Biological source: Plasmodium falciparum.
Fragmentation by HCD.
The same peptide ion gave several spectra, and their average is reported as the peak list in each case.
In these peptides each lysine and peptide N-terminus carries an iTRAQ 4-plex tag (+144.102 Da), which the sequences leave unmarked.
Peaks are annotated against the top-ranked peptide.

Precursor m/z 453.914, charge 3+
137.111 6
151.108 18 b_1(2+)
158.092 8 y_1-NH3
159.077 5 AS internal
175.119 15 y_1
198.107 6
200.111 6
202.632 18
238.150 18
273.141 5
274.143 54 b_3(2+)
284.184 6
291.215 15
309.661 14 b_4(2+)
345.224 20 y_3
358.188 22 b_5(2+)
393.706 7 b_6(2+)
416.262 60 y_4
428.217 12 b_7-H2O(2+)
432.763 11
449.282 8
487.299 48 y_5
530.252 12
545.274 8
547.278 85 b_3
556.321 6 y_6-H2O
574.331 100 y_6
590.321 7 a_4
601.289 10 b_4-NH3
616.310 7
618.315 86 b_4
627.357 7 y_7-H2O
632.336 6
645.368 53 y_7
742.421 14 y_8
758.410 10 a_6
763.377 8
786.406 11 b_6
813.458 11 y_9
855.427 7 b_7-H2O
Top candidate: RMDAPASAAAVR, probability 99%
Modifications: only the fixed ones
Calculated mass: 1358.7211 Da
Intensity explained: 83%
Residues whose order the peaks leave open: M2-D3, A10-V11